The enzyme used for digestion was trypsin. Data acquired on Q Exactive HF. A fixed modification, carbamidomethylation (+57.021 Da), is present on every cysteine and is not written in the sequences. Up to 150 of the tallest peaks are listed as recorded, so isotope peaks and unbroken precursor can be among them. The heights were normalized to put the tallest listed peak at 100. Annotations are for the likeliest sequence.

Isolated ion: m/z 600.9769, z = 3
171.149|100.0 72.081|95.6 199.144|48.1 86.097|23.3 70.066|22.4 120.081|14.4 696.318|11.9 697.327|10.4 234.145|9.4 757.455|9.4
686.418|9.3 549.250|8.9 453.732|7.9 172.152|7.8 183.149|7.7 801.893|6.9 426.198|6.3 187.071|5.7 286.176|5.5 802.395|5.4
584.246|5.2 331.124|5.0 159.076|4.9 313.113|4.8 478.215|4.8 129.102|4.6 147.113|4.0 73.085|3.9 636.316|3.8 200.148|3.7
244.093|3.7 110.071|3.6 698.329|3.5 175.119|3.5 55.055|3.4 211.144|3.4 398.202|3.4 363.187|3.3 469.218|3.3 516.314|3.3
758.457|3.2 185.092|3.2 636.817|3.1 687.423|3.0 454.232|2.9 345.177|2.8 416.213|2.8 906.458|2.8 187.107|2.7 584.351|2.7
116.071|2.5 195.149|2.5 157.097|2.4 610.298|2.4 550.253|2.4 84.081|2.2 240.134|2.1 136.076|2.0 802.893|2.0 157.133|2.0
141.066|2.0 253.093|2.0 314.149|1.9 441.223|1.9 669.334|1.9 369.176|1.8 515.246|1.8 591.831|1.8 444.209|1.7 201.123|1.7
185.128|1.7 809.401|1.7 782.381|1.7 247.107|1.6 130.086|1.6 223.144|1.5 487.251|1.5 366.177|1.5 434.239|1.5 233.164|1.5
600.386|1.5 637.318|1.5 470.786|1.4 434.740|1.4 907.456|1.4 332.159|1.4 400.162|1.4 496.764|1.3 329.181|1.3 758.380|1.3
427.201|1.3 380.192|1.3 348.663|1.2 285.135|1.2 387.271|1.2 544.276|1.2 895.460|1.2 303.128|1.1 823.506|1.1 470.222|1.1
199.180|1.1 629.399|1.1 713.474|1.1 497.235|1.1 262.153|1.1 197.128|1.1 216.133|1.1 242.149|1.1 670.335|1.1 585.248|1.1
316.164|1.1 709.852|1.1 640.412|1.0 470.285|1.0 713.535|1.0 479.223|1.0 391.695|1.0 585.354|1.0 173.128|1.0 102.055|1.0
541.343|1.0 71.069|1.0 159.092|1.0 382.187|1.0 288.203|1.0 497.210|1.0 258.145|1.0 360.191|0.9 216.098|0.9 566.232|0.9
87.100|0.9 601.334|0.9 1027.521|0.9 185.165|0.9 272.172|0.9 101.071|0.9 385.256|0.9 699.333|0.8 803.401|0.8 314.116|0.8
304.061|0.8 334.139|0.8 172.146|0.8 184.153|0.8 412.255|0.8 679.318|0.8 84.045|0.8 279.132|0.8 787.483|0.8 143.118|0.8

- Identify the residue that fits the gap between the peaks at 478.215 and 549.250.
  Observed 71.035, residue mass 71.037, matched to alanine (A).

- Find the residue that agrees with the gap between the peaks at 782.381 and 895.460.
  Here the gap is 113.079, a match for leucine or isoleucine (L/I) with its residue mass of 113.084.

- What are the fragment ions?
  y1	147.113
y2	234.145
y3	363.187
y4	478.215
y5	549.250
y6	696.318
y6(2+)	348.663
y7	809.401
y8	906.458
y8(2+)	453.732
y11(2+)	636.316
y12(2+)	709.852
y13(2+)	758.380
y14(2+)	801.893
b2	199.144
b3	286.176
b7	782.381
b7(2+)	391.695
b8	895.460
b9(2+)	496.764
y1-18	129.102
y1-17	130.086
y2-18	216.133
y3-18	345.177
a2	171.149
internal SP-28	157.097
internal AD-28	159.076
internal IP-28	183.149
internal SP	185.092
internal AD	187.071
internal VS	187.107
internal IP	211.144
internal HD	253.093
internal FH	285.135
internal SPF-18	314.149
internal SPF	332.159
internal FAD	334.139
internal HDI	366.177
internal PFH	382.187
internal FHD	400.162
internal SPFH	469.218
internal PFHD	497.210
internal PLFAD	544.276
internal PFHDI	610.298
immonium P	70.066
immonium V	72.081
immonium E-18	84.045
immonium K-17	84.081
immonium L/I	86.097
immonium E	102.055
immonium H	110.071
immonium F	120.081
immonium P 13C	71.069
immonium V 13C	73.085
immonium L/I 13C	87.100
a2 13C	172.152
internal IP-28 13C	184.153
b2 13C	200.148
y8(2+) 13C	454.232
internal SPFH 13C	470.222
y5 13C	550.253
y11(2+) 13C	636.817
y11(2+) 13C2	637.318
y6 13C	697.327
y6 13C2	698.329
y6 13C3	699.333
y14(2+) 13C	802.395
y14(2+) 13C2	802.893
y14(2+) 13C3	803.401
y8 13C	907.456

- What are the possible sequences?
  VVSPFHDIPLFADESK
Assignment confidence: almost certain, 99%

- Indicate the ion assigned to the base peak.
  The ion observed at m/z 171.149 is a2. It represents the first 2 residues (VV), charge 1+, minus CO.

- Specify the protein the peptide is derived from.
  Inorganic pyrophosphatase (CNAG_02545, J9VM09), residues 48 to 63.